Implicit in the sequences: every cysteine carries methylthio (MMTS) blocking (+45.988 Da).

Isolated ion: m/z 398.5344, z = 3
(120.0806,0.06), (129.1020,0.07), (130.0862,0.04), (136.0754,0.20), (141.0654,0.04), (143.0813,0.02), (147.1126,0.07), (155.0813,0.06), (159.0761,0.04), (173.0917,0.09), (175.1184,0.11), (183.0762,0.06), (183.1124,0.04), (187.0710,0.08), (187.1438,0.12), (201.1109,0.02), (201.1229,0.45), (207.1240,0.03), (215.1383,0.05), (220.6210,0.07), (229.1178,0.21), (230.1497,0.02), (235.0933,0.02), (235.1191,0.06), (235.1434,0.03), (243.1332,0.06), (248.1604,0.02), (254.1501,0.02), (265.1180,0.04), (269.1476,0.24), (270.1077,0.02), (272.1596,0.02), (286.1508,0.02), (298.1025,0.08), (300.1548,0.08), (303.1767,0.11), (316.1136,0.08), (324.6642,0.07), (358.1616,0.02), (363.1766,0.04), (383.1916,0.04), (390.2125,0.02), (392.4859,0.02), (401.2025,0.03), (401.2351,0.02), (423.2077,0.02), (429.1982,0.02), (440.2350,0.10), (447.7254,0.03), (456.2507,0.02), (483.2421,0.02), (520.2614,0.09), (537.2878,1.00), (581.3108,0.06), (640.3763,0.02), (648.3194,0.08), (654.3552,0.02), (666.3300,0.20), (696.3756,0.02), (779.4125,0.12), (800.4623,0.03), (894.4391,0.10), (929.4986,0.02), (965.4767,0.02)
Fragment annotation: 175.1184: y(1) +R | 303.1767: y(2) +Q | 440.2350: y(3) +H | 220.6210: y(3)²⁺ | 537.2878: y(4) +P | 269.1476: y(4)²⁺ | 666.3300: y(5) +E | 779.4125: y(6) +L | 390.2125: y(6)²⁺ | 894.4391: y(7) +D | 447.7254: y(7)²⁺ | 965.4767: y(8) +A | 483.2421: y(8)²⁺ | 229.1178: b(2) +VE | 300.1548: b(3) +A | 286.1508: y(2)-NH3 | 423.2077: y(3)-NH3 | 520.2614: y(4)-NH3 | 648.3194: y(5)-H2O | 324.6642: y(5)-H2O²⁺ | 201.1229: a(2) | 272.1596: a(3) | 159.0761: internal-AD-CO | 187.0710: internal-AD | 207.1240: internal-PH-CO | 215.1383: internal-LE-CO | 235.1191: internal-PH | 243.1332: internal-LE | 298.1025: internal-EAD-H2O | 316.1136: internal-EAD | 358.1616: internal-DLE | 363.1766: internal-PHQ | 429.1982: internal-EADL
Possible identities:
1. VEADLEPHQR [very strong]
Elemental formula: C50H80N16O18 | Precursor mass error: -1.9 ppm | Matched intensity: 74% | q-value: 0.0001 | Observed mass: 1192.581 Da

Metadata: The origin of the sample is Marchantia polymorpha. Cleaved with trypsin. Fragmentation was carried out by HCD, with Orbitrap Exploris 480 as the instrument.